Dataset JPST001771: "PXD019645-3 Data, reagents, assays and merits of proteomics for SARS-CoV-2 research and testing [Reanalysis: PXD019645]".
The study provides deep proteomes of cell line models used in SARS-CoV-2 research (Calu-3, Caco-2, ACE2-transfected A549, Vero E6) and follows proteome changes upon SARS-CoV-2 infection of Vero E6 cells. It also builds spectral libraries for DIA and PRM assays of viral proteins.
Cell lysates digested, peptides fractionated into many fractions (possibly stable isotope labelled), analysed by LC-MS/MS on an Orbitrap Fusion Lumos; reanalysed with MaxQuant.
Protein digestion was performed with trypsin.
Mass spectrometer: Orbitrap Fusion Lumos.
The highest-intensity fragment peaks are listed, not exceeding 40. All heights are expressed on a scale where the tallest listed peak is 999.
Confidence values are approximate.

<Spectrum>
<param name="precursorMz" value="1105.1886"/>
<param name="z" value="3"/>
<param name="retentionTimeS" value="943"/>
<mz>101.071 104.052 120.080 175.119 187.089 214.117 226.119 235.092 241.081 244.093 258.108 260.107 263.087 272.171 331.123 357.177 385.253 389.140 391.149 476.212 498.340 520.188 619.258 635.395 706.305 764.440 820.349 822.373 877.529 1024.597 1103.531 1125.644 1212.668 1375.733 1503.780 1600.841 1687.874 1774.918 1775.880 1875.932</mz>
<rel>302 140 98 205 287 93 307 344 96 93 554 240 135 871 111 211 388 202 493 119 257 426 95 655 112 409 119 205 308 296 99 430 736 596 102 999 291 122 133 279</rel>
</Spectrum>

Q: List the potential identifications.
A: MMQEVSENFENVTSSPQYSTFLEHIIPR 99%

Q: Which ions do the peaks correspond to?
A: 101.071 [imm(Q)], 104.052 [imm(M)], 120.080 [imm(F)], 175.119 [y1], 214.117 [NV internal], 226.119 [PQ internal], 235.092 [a2], 244.093 [EN internal], 258.108 [QE internal], 260.107 [MQ internal], 263.087 [b2], 272.171 [y2], 331.123 [SEN internal], 357.177 [QEV internal], 385.253 [y3], 391.149 [b3], 476.212 [SPQY internal], 498.340 [y4], 520.188 [b4], 619.258 [b5], 635.395 [y5], 764.440 [y6], 877.529 [y7], 1024.597 [y8], 1125.644 [y9], 1212.668 [y10], 1375.733 [y11], 1503.780 [y12], 1600.841 [y13], 1687.874 [y14], 1774.918 [y15], 1875.932 [y16]

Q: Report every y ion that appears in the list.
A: y1, y2, y3, y4, y5, y6, y7, y8, y9, y10, y11, y12, y13, y14, y15 and y16.

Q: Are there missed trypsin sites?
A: No site was missed.

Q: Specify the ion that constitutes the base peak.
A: The peak at m/z 1600.841 is y13: the last 13 residues (PQYSTFLEHIIPR), charge 1+.